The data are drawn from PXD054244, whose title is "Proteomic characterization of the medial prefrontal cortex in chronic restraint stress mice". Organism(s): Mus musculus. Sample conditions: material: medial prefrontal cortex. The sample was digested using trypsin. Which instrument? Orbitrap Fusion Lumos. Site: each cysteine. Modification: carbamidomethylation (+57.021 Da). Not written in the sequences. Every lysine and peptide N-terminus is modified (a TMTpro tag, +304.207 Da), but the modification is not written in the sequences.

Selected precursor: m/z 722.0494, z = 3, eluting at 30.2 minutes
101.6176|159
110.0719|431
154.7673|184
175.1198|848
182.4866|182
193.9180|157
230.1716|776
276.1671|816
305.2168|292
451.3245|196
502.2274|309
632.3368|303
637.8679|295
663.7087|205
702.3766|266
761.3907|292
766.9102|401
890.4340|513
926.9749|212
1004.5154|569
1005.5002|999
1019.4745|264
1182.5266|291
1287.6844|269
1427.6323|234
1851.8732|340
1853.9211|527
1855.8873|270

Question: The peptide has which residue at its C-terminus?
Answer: R, arginine.

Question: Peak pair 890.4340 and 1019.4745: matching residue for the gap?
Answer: For a gap of 129.0405, the match is glutamate (E), with residue mass 129.0426.

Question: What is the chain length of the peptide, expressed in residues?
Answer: A total of 12 residues.

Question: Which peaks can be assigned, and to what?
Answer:
ion	m/z
y1	175.12
y2	276.17
cleaved tag	305.22
y4-NH3	502.23
y5	632.34
b5^2	637.87
b6^2	702.38
y6	761.39
b7^2	766.91
y7	890.43
y8	1019.47
y9	1182.53
y11	1427.63

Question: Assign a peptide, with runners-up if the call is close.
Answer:
1. KNMYEEEINETR (0.99)

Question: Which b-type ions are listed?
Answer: b5, b6 and b7.

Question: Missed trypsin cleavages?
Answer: The enzyme failed to cut after K1, giving a count of 1.

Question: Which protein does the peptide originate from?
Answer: Lamin-B1 (Lmnb1, P14733), residues 210 to 221.